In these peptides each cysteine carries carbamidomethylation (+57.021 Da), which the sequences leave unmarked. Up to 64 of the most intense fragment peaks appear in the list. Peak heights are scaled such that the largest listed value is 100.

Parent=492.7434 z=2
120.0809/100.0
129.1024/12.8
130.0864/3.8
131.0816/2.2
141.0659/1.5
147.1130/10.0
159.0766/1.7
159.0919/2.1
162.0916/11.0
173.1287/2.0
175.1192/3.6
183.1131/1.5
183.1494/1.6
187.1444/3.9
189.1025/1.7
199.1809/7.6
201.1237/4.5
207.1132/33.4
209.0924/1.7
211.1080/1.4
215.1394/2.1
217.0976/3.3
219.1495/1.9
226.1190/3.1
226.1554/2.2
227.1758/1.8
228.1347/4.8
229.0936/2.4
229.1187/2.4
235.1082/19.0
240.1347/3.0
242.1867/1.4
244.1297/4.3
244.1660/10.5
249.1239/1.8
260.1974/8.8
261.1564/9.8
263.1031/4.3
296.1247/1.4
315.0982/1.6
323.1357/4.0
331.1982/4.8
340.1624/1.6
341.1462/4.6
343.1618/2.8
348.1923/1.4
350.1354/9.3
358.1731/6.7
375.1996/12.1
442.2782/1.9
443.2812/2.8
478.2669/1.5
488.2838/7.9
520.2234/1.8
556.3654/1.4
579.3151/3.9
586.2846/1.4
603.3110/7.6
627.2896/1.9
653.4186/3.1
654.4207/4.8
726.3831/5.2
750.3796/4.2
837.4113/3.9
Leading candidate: FSFDINNK
How sure: very strong
Modified residues: none
Elemental formula: C45H65N11O14
Calculated monoisotopic mass: 983.4712 Da
Explained intensity: 68%
Cleavages seen: 7 of 7
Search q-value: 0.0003
Source protein: BD-FAE-like domain-containing protein (HMPREF0397_0259, D5RAM4)
Residues: 407-414
Precursor neutral mass: 983.472 Da
Order taken from the database: none
Ions assigned:
imm(F) 120.08
a2 207.11
b2 235.11
y1-H2O 129.10
y3 375.20
y1 147.11
y2 261.16
internal-SFD 350.14
y4 488.28
y5 603.31
y3-NH3 358.17
internal-IN 228.13
internal-DI-CO 201.12
internal-FD 263.10
y2-NH3 244.13
y6 750.38
y7 837.41
y1-NH3 130.09
b2-H2O 217.10
internal-DIN 343.16
internal-DI 229.12
internal-NN 229.09
y5-NH3 586.28

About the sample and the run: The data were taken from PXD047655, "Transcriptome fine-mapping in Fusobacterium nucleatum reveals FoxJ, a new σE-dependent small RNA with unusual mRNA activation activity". This one is from Fusobacterium nucleatum subsp. nucleatum ATCC 23726. Sample details: strain: ATCC 23726; material: cells; genome: NZ_CP028109.1. The protease used was trypsin. Acquisition: HCD on Orbitrap Fusion.